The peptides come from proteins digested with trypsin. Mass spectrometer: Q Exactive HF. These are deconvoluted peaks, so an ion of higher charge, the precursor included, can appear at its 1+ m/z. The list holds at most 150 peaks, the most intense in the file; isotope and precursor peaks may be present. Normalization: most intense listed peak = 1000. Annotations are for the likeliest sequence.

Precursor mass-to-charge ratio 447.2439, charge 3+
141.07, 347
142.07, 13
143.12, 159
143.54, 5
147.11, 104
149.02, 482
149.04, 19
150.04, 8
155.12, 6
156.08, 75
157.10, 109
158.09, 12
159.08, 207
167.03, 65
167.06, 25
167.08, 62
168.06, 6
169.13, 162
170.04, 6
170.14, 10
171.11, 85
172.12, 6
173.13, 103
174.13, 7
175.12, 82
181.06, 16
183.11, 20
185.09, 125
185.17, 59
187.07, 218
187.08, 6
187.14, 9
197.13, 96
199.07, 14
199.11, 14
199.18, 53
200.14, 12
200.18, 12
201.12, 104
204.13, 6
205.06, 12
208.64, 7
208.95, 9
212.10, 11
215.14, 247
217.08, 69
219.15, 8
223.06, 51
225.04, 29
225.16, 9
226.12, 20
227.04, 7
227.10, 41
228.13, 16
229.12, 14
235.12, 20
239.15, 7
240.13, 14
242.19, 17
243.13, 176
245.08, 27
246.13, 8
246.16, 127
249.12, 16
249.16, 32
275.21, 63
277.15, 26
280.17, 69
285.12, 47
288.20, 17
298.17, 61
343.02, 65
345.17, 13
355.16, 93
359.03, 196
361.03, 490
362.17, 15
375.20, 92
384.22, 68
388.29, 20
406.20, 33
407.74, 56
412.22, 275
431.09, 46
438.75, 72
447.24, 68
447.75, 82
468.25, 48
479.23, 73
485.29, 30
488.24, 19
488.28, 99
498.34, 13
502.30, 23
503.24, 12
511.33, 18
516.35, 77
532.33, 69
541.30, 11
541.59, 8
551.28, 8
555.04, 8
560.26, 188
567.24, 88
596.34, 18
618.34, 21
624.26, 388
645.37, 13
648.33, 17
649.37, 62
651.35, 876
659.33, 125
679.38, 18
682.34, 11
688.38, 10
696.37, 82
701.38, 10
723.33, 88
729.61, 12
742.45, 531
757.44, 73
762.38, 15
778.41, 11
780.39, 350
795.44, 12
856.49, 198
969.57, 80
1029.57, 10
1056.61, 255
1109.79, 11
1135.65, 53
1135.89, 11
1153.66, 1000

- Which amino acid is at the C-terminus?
  Lysine, i.e. K.

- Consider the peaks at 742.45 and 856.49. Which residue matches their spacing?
  The residue mass of asparagine (N) is 114.04, which matches the gap of 114.04.

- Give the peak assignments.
  - 147.11: y(1)
- 159.08: a(2)
- 187.07: b(2)
- 275.21: y(2)
- 280.17: internal PSL-H2O
- 298.17: internal PSL
- 355.16: internal PEQ
- 388.29: y(3)
- 412.22: internal PSLN
- 447.24: precursor(3+)
- 468.25: internal PEQL
- 485.29: y(8)(2+)
- 498.34: y(4)-H2O
- 516.35: y(4)
- 596.34: internal PEQLK
- 742.45: y(6)
- 856.49: y(7)
- 969.57: y(8)
- 1056.61: y(9)
- 1135.65: y(10)-H2O
- 1153.66: y(10)

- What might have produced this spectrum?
  ADPSLNPEQLKK
Chance of being right: 99%